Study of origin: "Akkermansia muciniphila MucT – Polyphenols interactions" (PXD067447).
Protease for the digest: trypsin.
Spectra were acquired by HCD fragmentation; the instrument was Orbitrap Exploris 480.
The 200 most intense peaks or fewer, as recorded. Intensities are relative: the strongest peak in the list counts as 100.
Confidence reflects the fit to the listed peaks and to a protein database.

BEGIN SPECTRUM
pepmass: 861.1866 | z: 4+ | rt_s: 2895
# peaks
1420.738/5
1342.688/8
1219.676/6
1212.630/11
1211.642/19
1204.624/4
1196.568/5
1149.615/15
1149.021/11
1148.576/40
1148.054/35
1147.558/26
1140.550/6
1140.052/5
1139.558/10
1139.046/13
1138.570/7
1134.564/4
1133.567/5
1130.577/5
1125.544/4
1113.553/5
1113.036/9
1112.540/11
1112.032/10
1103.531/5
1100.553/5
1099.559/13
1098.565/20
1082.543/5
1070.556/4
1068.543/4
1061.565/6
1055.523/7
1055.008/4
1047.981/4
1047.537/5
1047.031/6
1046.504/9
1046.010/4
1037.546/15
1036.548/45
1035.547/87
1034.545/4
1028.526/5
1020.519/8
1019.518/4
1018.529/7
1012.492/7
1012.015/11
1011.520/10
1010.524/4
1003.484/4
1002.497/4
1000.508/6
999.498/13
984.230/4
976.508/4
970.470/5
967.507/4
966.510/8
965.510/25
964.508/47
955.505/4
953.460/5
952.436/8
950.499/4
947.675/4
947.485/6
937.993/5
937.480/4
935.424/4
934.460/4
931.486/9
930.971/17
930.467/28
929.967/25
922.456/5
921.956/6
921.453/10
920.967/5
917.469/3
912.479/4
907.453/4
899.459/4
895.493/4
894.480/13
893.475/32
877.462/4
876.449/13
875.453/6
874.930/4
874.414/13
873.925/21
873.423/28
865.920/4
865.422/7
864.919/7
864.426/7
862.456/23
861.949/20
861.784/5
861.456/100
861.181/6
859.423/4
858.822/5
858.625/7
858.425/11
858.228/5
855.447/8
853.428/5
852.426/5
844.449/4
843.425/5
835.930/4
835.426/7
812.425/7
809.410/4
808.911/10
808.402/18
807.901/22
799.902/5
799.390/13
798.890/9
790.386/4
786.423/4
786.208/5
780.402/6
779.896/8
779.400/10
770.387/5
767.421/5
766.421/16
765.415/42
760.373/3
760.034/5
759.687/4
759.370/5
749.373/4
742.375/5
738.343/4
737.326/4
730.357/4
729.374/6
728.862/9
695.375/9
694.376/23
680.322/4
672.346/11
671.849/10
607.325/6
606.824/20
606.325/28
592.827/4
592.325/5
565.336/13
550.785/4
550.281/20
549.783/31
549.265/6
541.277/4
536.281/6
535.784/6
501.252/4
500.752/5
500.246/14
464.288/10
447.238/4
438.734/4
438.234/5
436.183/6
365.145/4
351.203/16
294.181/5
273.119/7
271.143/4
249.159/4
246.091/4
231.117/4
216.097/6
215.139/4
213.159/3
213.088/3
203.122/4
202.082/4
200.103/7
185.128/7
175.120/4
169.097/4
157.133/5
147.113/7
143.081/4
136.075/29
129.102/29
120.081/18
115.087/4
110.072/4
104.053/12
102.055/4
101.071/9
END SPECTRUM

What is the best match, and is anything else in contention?
KLFHQETDVLMNTGMLYSNAIAAQAETLGFK
Probability: 0.99

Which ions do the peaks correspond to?
imm(Q) (101.071); imm(E) (102.055); imm(M) (104.053); imm(H) (110.072); AA-CO internal (115.087); imm(F) (120.081); y1-H2O (129.102); imm(Y) (136.075); AA internal (143.081); y1 (147.113); AI-CO internal (157.133); AI internal (185.128); AQ internal (200.103); SN internal (202.082); VL internal (213.159); TL internal (215.139); NT internal (216.097); MN internal (246.091); AAQ internal (271.143); NTG internal (273.119); y2 (294.181); y3 (351.203); YSN internal (365.145); YSNA internal (436.183); y8-H2O++ (438.234); y8-H2O++ 13C (438.734); y8++ (447.238); y4 (464.288); b8++ (500.246); b8++ 13C (500.752); b8++ 13C2 (501.252); b9-NH3++ (541.277); b9++ (549.783); b9++ 13C (550.281); b9++ 13C2 (550.785); y5 (565.336); b10++ (606.325); b10++ 13C (606.824); b10++ 13C2 (607.325); b11++ (671.849); b11++ 13C (672.346); y6 (694.376); y6 13C (695.375); b12++ (728.862); y7 (765.415); y7 13C (766.421); y7 13C2 (767.421); b13-H2O++ (770.387); b13++ (779.400); b13++ 13C (779.896); b13++ 13C2 (780.402); b14-H2O++ (798.890); b14-NH3++ (799.390); b14++ (807.901); b14++ 13C (808.402); b14++ 13C2 (808.911); b14++ 13C3 (809.410); precursor++++ (861.181); b15-H2O++ (864.426); b15++ (873.423); b15++ 13C (873.925); y8-H2O (875.453); y8-NH3 (876.449); y8 (893.475); y8 13C (894.480); b16-H2O++ (920.967); b16-NH3++ (921.453); b16-NH3++ 13C (921.956); b16-NH3++ 13C2 (922.456); b16++ (929.967); b16++ 13C (930.467); b16++ 13C2 (930.971); y18-NH3++ (934.460); y9-NH3 (947.485); y9 (964.508); y9 13C (965.510); y9 13C2 (966.510); y9 13C3 (967.507); b8 (999.498); b8 13C (1000.508); b17-H2O++ (1002.497); y10-NH3 (1018.529); y10 (1035.547); y10 13C (1036.548); y10 13C2 (1037.546); b18-H2O++ (1046.010); b18-NH3++ (1046.504); b18++ (1055.008); b9 (1098.565); b19-NH3++ (1103.531); b19++ (1112.032); b19++ 13C (1112.540); b19++ 13C2 (1113.036); b20-NH3++ (1139.046); b20++ (1147.558); b20++ 13C (1148.054); b10 (1211.642); y12 (1219.676); b11 (1342.688); y14 (1420.738)

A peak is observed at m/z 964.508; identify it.
The identity of the m/z 964.508 peak is y9: the last 9 residues (AQAETLGFK), charge 1+.

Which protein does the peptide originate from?
Glycoside hydrolase family 57 (Amuc_1868, B2UN71), residues 133 to 163.

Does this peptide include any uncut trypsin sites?
It contains 1, located after K1.

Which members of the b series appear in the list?
b8, b9, b10, b11, b12, b13, b14, b15, b16, b18, b19 and b20.